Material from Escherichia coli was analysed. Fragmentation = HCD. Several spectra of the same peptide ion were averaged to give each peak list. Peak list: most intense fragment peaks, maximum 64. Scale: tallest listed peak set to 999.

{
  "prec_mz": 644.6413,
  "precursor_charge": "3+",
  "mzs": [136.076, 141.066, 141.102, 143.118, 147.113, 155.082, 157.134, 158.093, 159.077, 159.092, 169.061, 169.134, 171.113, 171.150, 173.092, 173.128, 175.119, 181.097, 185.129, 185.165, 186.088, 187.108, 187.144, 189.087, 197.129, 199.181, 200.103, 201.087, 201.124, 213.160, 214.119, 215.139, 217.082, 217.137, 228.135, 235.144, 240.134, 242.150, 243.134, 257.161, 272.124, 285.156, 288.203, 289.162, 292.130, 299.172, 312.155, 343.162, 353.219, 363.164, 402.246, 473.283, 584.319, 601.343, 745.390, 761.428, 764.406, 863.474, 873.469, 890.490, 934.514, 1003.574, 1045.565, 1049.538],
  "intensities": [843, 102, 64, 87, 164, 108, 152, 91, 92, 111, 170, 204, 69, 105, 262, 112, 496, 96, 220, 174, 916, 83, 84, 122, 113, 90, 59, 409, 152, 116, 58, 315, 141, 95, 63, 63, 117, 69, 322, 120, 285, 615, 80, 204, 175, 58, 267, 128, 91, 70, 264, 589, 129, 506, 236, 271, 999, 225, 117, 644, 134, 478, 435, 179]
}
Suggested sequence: AEAAN[Deamidated]GN[Deamidated]GPVDAVYQAINR
Chance of being right: 99%
Also possible: none close
Molecular formula: C81H126N24O31; Monoisotopic mass: 1930.9021 Da; Explained intensity: 43%; Protein: 2-isopropylmalate synthase (leuA, P09151); Protein's organism: Escherichia coli
Assignments: 136.076 [imm. Y], 158.093 [y1-17], 173.092 [a2], 175.119 [y1], 201.087 [b2], 272.124 [b3], 289.162 [y2], 299.172 [int. AIN], 312.155 [int. PVD], 343.162 [b4], 363.164 [int. YQA], 402.246 [y3], 473.283 [y4], 584.319 [y5-17], 601.343 [y5], 764.406 [y6], 863.474 [y7], 934.514 [y8], 1049.538 [y9]